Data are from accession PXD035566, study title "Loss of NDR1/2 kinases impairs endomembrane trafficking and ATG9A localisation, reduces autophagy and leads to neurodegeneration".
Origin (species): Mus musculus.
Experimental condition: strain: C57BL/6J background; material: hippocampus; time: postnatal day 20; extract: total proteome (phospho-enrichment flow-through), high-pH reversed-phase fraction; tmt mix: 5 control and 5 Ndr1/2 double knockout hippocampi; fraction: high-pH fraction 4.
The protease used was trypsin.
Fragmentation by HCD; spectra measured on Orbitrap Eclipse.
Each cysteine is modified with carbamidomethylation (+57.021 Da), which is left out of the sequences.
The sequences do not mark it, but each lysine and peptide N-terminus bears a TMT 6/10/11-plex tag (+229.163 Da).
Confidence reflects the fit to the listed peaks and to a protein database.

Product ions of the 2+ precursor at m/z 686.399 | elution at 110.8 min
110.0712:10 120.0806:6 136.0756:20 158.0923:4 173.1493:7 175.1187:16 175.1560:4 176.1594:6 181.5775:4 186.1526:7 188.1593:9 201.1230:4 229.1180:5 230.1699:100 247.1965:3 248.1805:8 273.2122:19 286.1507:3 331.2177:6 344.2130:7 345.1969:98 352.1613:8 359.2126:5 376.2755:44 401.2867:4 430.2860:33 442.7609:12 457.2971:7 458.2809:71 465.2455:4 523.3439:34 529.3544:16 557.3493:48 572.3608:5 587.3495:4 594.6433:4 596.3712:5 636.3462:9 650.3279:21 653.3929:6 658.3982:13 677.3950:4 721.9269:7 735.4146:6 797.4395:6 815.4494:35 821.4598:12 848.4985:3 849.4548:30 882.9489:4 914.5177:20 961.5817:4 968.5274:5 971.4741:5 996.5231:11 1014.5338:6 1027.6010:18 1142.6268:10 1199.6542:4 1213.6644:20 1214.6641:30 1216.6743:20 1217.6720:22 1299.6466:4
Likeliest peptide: DLVEYFK
How sure: 0.95
Close rivals: none found
Modified residues: only the fixed ones | Molecular formula: C60[13C]8H104N10[15N]2O17 | Matched intensity: 63% | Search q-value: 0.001 | Source protein: Atlastin-2 (Atl2, Q6PA06) | Protein positions: 351-357 | Taxon: Mus musculus | Measured neutral mass: 1370.783 Da
Ions assigned: 376.2755 y1, 523.3439 y2, 815.4494 y4, 914.5177 y5, 1027.6010 y6, 345.1969 b1, 458.2809 b2, 557.3493 b3, 849.4548 b5, 996.5231 b6, 797.4395 y4-H2O, 430.2860 a2, 529.3544 a3, 821.4598 a5, 968.5274 a6, 677.3950 precursor-H2O 2+, 201.1230 internal-VE-CO, 229.1180 internal-VE, 120.0806 imm(F), 136.0756 imm(Y), 230.1699 tag ion